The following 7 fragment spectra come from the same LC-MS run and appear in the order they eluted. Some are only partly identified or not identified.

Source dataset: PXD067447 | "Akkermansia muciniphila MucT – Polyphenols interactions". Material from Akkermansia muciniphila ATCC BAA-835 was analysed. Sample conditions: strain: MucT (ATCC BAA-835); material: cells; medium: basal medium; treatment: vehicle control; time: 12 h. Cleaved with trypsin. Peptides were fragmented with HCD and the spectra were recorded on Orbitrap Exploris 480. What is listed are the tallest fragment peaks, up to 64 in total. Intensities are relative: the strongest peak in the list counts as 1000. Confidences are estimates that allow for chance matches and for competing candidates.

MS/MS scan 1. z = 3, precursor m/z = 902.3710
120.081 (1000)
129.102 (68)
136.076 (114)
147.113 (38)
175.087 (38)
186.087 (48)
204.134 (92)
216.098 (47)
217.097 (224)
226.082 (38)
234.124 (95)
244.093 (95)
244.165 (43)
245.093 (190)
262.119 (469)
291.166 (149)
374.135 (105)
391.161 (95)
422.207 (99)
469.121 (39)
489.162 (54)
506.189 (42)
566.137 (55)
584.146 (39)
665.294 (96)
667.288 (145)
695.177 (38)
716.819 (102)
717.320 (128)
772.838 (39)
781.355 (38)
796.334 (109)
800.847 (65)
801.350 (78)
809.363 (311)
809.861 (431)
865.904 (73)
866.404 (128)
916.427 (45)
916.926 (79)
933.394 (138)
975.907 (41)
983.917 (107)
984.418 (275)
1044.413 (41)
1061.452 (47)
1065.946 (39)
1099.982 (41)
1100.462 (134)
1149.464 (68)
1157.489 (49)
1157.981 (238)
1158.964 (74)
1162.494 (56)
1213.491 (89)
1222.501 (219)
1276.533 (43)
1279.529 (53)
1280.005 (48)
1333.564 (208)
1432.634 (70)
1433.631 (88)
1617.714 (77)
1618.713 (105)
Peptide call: FNEDCYCTIGQVGN[Ammonia-loss]TQHM[Oxidation]NEMSGK
P(correct): 0.15
Competing matches: FNEDCYCTIGQ[Ammonia-loss]VGNTQH[Oxidation]MNEMSGK - 0.10; FNEDCYCTIGQ[Ammonia-loss]VGNTQHM[Oxidation]NEMSGK - 0.05; FNEDCYCTIGQVGNTQ[Ammonia-loss]HM[Oxidation]NEMSGK - 0.05
Peaks accounted for for the first candidate:
120.081 (1000) immonium F
129.102 (68) y1-H2O
136.076 (114) immonium Y
147.113 (38) y1
175.087 (38) n/a
186.087 (48) int(GQ)
204.134 (92) y2
216.098 (47) int(NE-CO)
217.097 (224) n/a
226.082 (38) int(NE-H2O)
234.124 (95) a2
244.093 (95) int(NE)
244.165 (43) n/a
245.093 (190) b2-NH3
262.119 (469) b2
291.166 (149) y3
374.135 (105) b3-NH3
391.161 (95) b3
422.207 (99) y4
469.121 (39) n/a
489.162 (54) b4-NH3
506.189 (42) b4
566.137 (55) n/a
584.146 (39) n/a
665.294 (96) y6
667.288 (145) n/a
695.177 (38) n/a
716.819 (102) n/a
717.320 (128) n/a
772.838 (39) n/a
781.355 (38) n/a
796.334 (109) n/a
800.847 (65) n/a
801.350 (78) n/a
809.363 (311) n/a
809.861 (431) n/a
865.904 (73) n/a
866.404 (128) n/a
916.427 (45) n/a
916.926 (79) n/a
933.394 (138) n/a
975.907 (41) n/a
983.917 (107) n/a
984.418 (275) n/a
1044.413 (41) n/a
1061.452 (47) n/a
1065.946 (39) n/a
1099.982 (41) n/a
1100.462 (134) y20²⁺
1149.464 (68) y21-NH3²⁺
1157.489 (49) n/a
1157.981 (238) y21²⁺
1158.964 (74) n/a
1162.494 (56) n/a
1213.491 (89) y22-H2O²⁺
1222.501 (219) y22²⁺
1276.533 (43) n/a
1279.529 (53) n/a
1280.005 (48) b23²⁺
1333.564 (208) n/a
1432.634 (70) n/a
1433.631 (88) n/a
1617.714 (77) n/a
1618.713 (105) n/a

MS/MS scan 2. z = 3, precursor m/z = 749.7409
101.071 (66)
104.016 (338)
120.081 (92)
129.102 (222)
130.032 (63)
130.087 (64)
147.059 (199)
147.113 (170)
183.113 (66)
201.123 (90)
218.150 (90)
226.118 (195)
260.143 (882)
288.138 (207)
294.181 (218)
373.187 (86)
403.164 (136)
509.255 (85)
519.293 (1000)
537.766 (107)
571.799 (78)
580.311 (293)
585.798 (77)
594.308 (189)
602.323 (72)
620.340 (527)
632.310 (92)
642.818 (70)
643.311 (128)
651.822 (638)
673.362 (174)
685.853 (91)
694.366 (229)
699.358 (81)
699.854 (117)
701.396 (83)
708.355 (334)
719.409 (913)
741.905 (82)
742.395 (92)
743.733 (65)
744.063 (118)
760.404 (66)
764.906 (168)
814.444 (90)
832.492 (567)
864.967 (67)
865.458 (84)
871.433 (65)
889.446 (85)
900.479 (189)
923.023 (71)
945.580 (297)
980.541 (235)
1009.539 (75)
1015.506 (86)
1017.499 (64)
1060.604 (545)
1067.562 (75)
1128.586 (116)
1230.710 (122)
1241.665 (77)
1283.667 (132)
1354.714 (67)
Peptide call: C[Propionamide]IDKTKEQGIDLIVTPQFK
P(correct): 0.70
Competing matches: none
Peaks accounted for:
101.071 (66) immonium Q
104.016 (338) n/a
120.081 (92) immonium F
129.102 (222) y1-H2O
130.032 (63) n/a
130.087 (64) y1-NH3
147.059 (199) a1
147.113 (170) y1
183.113 (66) int(VT-H2O)
201.123 (90) int(VT)
218.150 (90) n/a
226.118 (195) int(PQ)
260.143 (882) a2
288.138 (207) b2
294.181 (218) y2
373.187 (86) int(PQF)
403.164 (136) b3
509.255 (85) b8²⁺
519.293 (1000) y4
537.766 (107) b9²⁺
571.799 (78) n/a
580.311 (293) n/a
585.798 (77) b10-NH3²⁺
594.308 (189) b10²⁺
602.323 (72) n/a
620.340 (527) y5
632.310 (92) b5
642.818 (70) b11-H2O²⁺
643.311 (128) b11-NH3²⁺
651.822 (638) b11²⁺
673.362 (174) n/a
685.853 (91) n/a
694.366 (229) n/a
699.358 (81) b12-H2O²⁺
699.854 (117) b12-NH3²⁺
701.396 (83) y6-H2O
708.355 (334) n/a
719.409 (913) y6
741.905 (82) n/a
742.395 (92) b6-H2O
743.733 (65) precursor-H2O³⁺
744.063 (118) precursor-NH3³⁺
760.404 (66) b6
764.906 (168) b13²⁺
814.444 (90) b14²⁺
832.492 (567) y7
864.967 (67) b15²⁺
865.458 (84) n/a
871.433 (65) b7-H2O
889.446 (85) b7
900.479 (189) n/a
923.023 (71) y16²⁺
945.580 (297) y8
980.541 (235) y17²⁺
1009.539 (75) n/a
1015.506 (86) n/a
1017.499 (64) b8
1060.604 (545) y9
1067.562 (75) n/a
1128.586 (116) n/a
1230.710 (122) y11
1241.665 (77) n/a
1283.667 (132) n/a
1354.714 (67) n/a

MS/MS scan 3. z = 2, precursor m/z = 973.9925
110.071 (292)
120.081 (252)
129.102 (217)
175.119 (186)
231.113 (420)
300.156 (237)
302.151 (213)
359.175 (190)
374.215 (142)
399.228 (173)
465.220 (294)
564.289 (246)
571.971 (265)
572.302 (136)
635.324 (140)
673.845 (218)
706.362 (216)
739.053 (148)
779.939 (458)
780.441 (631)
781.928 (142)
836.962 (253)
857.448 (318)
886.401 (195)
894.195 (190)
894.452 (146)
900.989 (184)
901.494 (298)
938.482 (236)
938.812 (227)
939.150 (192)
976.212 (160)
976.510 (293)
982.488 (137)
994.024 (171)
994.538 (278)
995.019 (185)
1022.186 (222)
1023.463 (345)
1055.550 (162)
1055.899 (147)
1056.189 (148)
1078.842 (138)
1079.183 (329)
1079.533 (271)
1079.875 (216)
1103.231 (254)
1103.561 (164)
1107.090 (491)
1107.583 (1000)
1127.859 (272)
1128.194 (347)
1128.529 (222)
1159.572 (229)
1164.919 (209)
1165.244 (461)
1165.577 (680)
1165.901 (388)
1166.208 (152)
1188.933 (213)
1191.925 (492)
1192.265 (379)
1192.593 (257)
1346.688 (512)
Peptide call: LAC[Propionamide]LEPLIHYAYDQAR
P(correct): 0.40
Competing matches: none
Peaks accounted for:
110.071 (292) immonium H
120.081 (252) n/a
129.102 (217) n/a
175.119 (186) y1
231.113 (420) n/a
300.156 (237) n/a
302.151 (213) n/a
359.175 (190) b3
374.215 (142) y3
399.228 (173) n/a
465.220 (294) n/a
564.289 (246) n/a
571.971 (265) n/a
572.302 (136) n/a
635.324 (140) n/a
673.845 (218) y11²⁺
706.362 (216) n/a
739.053 (148) n/a
779.939 (458) n/a
780.441 (631) n/a
781.928 (142) n/a
836.962 (253) n/a
857.448 (318) n/a
886.401 (195) y7
894.195 (190) n/a
894.452 (146) n/a
900.989 (184) n/a
901.494 (298) n/a
938.482 (236) n/a
938.812 (227) n/a
939.150 (192) n/a
976.212 (160) n/a
976.510 (293) n/a
982.488 (137) n/a
994.024 (171) n/a
994.538 (278) n/a
995.019 (185) n/a
1022.186 (222) n/a
1023.463 (345) y8
1055.550 (162) n/a
1055.899 (147) n/a
1056.189 (148) n/a
1078.842 (138) n/a
1079.183 (329) n/a
1079.533 (271) n/a
1079.875 (216) n/a
1103.231 (254) n/a
1103.561 (164) n/a
1107.090 (491) n/a
1107.583 (1000) n/a
1127.859 (272) n/a
1128.194 (347) n/a
1128.529 (222) n/a
1159.572 (229) n/a
1164.919 (209) n/a
1165.244 (461) n/a
1165.577 (680) n/a
1165.901 (388) n/a
1166.208 (152) n/a
1188.933 (213) n/a
1191.925 (492) n/a
1192.265 (379) n/a
1192.593 (257) n/a
1346.688 (512) y11

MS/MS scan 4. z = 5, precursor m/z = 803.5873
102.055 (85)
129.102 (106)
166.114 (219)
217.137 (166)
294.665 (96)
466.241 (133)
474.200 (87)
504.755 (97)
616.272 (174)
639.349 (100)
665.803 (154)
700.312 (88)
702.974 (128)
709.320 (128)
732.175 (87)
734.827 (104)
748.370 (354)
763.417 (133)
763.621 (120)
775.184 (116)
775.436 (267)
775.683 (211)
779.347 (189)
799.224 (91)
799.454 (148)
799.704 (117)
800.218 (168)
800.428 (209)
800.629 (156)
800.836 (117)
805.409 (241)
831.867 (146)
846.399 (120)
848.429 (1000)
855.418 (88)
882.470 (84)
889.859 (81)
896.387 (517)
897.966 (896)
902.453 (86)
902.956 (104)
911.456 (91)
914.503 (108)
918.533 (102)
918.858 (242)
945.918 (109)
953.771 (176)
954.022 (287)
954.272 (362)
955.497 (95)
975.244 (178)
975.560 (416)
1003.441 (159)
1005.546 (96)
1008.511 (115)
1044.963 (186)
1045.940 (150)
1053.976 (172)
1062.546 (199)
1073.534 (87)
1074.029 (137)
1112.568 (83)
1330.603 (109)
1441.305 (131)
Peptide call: GSHASLRDDYEVSC[Propionamide]AEVDTLVSLCDRIPSASSIYGAR
P(correct): 0.40
Competing matches: none
Peaks accounted for:
102.055 (85) immonium E
129.102 (106) n/a
166.114 (219) n/a
217.137 (166) n/a
294.665 (96) n/a
466.241 (133) y4
474.200 (87) int(C[Propionamide]AEV)
504.755 (97) y10²⁺
616.272 (174) b11²⁺
639.349 (100) y12²⁺
665.803 (154) b12²⁺
700.312 (88) b13-H2O²⁺
702.974 (128) b19³⁺
709.320 (128) b13²⁺
732.175 (87) n/a
734.827 (104) n/a
748.370 (354) y14²⁺
763.417 (133) n/a
763.621 (120) n/a
775.184 (116) n/a
775.436 (267) n/a
775.683 (211) n/a
779.347 (189) n/a
799.224 (91) n/a
799.454 (148) n/a
799.704 (117) n/a
800.218 (168) n/a
800.428 (209) n/a
800.629 (156) n/a
800.836 (117) n/a
805.409 (241) n/a
831.867 (146) b15²⁺
846.399 (120) n/a
848.429 (1000) y16²⁺
855.418 (88) n/a
882.470 (84) n/a
889.859 (81) n/a
896.387 (517) b16²⁺
897.966 (896) y17²⁺
902.453 (86) n/a
902.956 (104) n/a
911.456 (91) y9
914.503 (108) n/a
918.533 (102) n/a
918.858 (242) n/a
945.918 (109) b17²⁺
953.771 (176) n/a
954.022 (287) n/a
954.272 (362) n/a
955.497 (95) n/a
975.244 (178) n/a
975.560 (416) n/a
1003.441 (159) b18²⁺
1005.546 (96) n/a
1008.511 (115) y10
1044.963 (186) b19-H2O²⁺
1045.940 (150) n/a
1053.976 (172) b19²⁺
1062.546 (199) y20²⁺
1073.534 (87) n/a
1074.029 (137) n/a
1112.568 (83) n/a
1330.603 (109) b12
1441.305 (131) n/a

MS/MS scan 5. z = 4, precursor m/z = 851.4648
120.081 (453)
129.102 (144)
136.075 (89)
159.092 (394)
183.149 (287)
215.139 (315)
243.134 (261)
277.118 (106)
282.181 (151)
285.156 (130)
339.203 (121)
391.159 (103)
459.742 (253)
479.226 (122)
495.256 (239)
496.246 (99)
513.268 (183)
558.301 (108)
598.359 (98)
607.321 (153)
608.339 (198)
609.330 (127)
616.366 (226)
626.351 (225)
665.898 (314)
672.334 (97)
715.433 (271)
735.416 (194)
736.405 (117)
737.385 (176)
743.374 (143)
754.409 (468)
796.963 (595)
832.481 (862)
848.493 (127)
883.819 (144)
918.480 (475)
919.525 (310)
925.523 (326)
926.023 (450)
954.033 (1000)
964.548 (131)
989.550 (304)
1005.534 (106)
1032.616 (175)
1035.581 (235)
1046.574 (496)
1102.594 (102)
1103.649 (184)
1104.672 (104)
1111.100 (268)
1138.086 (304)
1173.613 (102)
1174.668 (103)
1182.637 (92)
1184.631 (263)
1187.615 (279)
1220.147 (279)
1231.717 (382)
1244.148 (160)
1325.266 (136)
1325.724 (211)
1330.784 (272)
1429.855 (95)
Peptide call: EIVNGIQPIAFENAGWAYVVGAAIAIKKGC[Propionamide]TK
P(correct): 0.70
Competing matches: none
Peaks accounted for:
120.081 (453) immonium F
129.102 (144) y1-H2O
136.075 (89) immonium Y
159.092 (394) immonium W
183.149 (287) n/a
215.139 (315) a2
243.134 (261) b2
277.118 (106) int(FE)
282.181 (151) int(PIA)
285.156 (130) int(NGI)
339.203 (121) int(IQP)
391.159 (103) int(FEN)
459.742 (253) n/a
479.226 (122) y4
495.256 (239) b5-H2O
496.246 (99) b5-NH3
513.268 (183) b5
558.301 (108) n/a
598.359 (98) a6
607.321 (153) y5
608.339 (198) b6-H2O
609.330 (127) b6-NH3
616.366 (226) y12²⁺
626.351 (225) b6
665.898 (314) y13²⁺
672.334 (97) int(PIAFEN)
715.433 (271) y14²⁺
735.416 (194) y6
736.405 (117) b7-H2O
737.385 (176) b7-NH3
743.374 (143) n/a
754.409 (468) b7
796.963 (595) y15²⁺
832.481 (862) y16²⁺
848.493 (127) y7
883.819 (144) y25³⁺
918.480 (475) n/a
919.525 (310) n/a
925.523 (326) y17²⁺
926.023 (450) y17²⁺ iso1
954.033 (1000) y18²⁺
964.548 (131) b9
989.550 (304) y19²⁺
1005.534 (106) n/a
1032.616 (175) y9
1035.581 (235) b10
1046.574 (496) y20²⁺
1102.594 (102) y21-NH3²⁺
1103.649 (184) y10
1104.672 (104) n/a
1111.100 (268) y21²⁺
1138.086 (304) n/a
1173.613 (102) n/a
1174.668 (103) n/a
1182.637 (92) b11
1184.631 (263) y22²⁺
1187.615 (279) n/a
1220.147 (279) y23²⁺
1231.717 (382) y12
1244.148 (160) n/a
1325.266 (136) n/a
1325.724 (211) n/a
1330.784 (272) y13
1429.855 (95) y14

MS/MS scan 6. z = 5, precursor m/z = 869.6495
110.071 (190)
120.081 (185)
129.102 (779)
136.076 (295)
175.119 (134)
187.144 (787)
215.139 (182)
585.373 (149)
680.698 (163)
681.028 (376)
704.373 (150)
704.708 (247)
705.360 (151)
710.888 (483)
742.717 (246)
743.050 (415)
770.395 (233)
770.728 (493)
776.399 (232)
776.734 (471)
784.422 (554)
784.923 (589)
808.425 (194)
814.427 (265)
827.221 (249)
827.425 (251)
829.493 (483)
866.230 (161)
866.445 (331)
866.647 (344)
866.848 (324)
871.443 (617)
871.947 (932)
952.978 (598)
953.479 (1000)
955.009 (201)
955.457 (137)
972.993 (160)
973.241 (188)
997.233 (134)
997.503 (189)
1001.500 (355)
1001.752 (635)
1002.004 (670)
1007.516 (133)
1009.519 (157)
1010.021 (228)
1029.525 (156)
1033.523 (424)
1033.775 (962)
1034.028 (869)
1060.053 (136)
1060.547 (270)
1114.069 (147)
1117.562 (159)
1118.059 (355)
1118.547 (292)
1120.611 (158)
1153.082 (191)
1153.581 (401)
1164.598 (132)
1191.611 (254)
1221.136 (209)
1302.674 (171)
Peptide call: TLKDAINEALRYWISHQADTLYC[Propionamide]FGTAAGPHPFPTLVR
P(correct): 0.40
Competing matches: none
Peaks accounted for:
110.071 (190) immonium H
120.081 (185) immonium F
129.102 (779) n/a
136.076 (295) immonium Y
175.119 (134) y1
187.144 (787) a2
215.139 (182) b2
585.373 (149) y5
680.698 (163) b17³⁺
681.028 (376) b17³⁺ iso1
704.373 (150) b18³⁺
704.708 (247) b18³⁺ iso1
705.360 (151) n/a
710.888 (483) y14²⁺
742.717 (246) b19³⁺
743.050 (415) b19³⁺ iso1
770.395 (233) n/a
770.728 (493) n/a
776.399 (232) b20³⁺
776.734 (471) b20³⁺ iso1
784.422 (554) y15²⁺
784.923 (589) y15²⁺ iso1
808.425 (194) n/a
814.427 (265) n/a
827.221 (249) n/a
827.425 (251) n/a
829.493 (483) y7
866.230 (161) n/a
866.445 (331) n/a
866.647 (344) n/a
866.848 (324) n/a
871.443 (617) y16²⁺
871.947 (932) y16²⁺ iso1
952.978 (598) y17²⁺
953.479 (1000) y17²⁺ iso1
955.009 (201) n/a
955.457 (137) n/a
972.993 (160) n/a
973.241 (188) n/a
997.233 (134) n/a
997.503 (189) n/a
1001.500 (355) n/a
1001.752 (635) n/a
1002.004 (670) n/a
1007.516 (133) n/a
1009.519 (157) y18²⁺
1010.021 (228) y18²⁺ iso1
1029.525 (156) n/a
1033.523 (424) n/a
1033.775 (962) n/a
1034.028 (869) n/a
1060.053 (136) y19²⁺
1060.547 (270) y19²⁺ iso1
1114.069 (147) n/a
1117.562 (159) y20²⁺
1118.059 (355) y20²⁺ iso1
1118.547 (292) n/a
1120.611 (158) n/a
1153.082 (191) y21²⁺
1153.581 (401) y21²⁺ iso1
1164.598 (132) n/a
1191.611 (254) n/a
1221.136 (209) n/a
1302.674 (171) n/a

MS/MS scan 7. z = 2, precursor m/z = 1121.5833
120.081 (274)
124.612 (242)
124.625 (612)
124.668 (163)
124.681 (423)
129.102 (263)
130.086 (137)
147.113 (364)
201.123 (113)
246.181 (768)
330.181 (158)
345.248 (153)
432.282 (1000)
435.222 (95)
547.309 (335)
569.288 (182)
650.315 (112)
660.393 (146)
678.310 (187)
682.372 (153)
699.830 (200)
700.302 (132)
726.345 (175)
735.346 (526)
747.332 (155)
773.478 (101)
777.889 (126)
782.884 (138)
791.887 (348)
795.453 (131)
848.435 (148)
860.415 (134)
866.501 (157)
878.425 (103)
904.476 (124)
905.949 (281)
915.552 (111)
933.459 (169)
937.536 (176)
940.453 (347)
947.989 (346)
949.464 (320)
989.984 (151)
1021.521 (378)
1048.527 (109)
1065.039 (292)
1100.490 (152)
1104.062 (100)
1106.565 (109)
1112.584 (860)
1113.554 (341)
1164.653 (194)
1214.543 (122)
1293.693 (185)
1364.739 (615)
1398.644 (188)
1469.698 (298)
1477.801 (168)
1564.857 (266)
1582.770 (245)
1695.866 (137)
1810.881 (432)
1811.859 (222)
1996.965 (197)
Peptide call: LSFSNESIAENIAALIDSVVK and a sodium ion in place of a proton (+21.982 Da), position not fixed by the fragments
P(correct): 0.90
Competing matches: none
Peaks accounted for:
120.081 (274) immonium F
124.612 (242) n/a
124.625 (612) n/a
124.668 (163) n/a
124.681 (423) n/a
129.102 (263) y1-H2O
130.086 (137) y1-NH3
147.113 (364) y1
201.123 (113) b2
246.181 (768) y2
330.181 (158) b3-H2O
345.248 (153) y3
432.282 (1000) y4
435.222 (95) b4
547.309 (335) y5
569.288 (182) n/a
650.315 (112) a6
660.393 (146) y6
678.310 (187) b6
682.372 (153) n/a
699.830 (200) n/a
700.302 (132) n/a
726.345 (175) n/a
735.346 (526) n/a
747.332 (155) b7-H2O
773.478 (101) y7
777.889 (126) n/a
782.884 (138) n/a
791.887 (348) n/a
795.453 (131) n/a
848.435 (148) n/a
860.415 (134) b8-H2O
866.501 (157) n/a
878.425 (103) b8
904.476 (124) y17²⁺
905.949 (281) n/a
915.552 (111) y9
933.459 (169) n/a
937.536 (176) n/a
940.453 (347) n/a
947.989 (346) y18²⁺
949.464 (320) b9
989.984 (151) n/a
1021.521 (378) y19²⁺
1048.527 (109) n/a
1065.039 (292) y20²⁺
1100.490 (152) b10
1104.062 (100) n/a
1106.565 (109) n/a
1112.584 (860) precursor-H2O²⁺
1113.554 (341) n/a
1164.653 (194) n/a
1214.543 (122) b11
1293.693 (185) y12
1364.739 (615) y13
1398.644 (188) b13
1469.698 (298) b14
1477.801 (168) n/a
1564.857 (266) y15
1582.770 (245) b15
1695.866 (137) b16
1810.881 (432) b17
1811.859 (222) n/a
1996.965 (197) b19